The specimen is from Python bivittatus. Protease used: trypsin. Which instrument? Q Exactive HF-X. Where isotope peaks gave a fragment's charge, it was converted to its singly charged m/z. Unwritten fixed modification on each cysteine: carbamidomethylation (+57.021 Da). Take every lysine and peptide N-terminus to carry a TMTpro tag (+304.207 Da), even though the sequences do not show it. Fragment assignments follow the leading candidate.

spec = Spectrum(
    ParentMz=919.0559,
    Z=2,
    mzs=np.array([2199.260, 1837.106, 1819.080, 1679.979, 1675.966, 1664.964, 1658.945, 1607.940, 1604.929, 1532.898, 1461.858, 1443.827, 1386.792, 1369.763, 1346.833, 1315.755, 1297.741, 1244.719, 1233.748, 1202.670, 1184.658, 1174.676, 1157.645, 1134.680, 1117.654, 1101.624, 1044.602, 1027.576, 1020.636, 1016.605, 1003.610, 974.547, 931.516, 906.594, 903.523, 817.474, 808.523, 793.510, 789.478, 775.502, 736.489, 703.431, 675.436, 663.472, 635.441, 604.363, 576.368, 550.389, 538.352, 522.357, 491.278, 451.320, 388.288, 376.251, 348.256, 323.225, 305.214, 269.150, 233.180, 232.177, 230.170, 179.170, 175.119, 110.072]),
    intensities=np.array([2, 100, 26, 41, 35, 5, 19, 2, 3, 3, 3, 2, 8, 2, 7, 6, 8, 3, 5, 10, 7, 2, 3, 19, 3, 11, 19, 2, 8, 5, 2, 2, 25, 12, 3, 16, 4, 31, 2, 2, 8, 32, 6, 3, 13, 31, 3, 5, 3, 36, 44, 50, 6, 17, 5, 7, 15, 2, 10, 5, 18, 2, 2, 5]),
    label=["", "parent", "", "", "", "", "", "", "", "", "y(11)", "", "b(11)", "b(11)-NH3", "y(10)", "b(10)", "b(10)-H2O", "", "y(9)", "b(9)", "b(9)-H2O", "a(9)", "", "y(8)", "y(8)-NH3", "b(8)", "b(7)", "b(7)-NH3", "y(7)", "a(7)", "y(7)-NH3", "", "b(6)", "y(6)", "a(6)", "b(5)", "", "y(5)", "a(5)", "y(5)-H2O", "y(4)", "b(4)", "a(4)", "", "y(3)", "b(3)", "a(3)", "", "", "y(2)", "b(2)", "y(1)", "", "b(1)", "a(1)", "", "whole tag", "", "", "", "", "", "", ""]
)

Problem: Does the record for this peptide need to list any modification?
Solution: No.

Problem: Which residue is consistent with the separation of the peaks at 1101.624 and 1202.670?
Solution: The spacing comes out at 101.046. That corresponds to threonine (T), residue mass 101.048.

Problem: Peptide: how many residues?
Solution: It has 12 residues.

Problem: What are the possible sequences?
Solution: ADLVNNLGTIAK [near certain, 99%]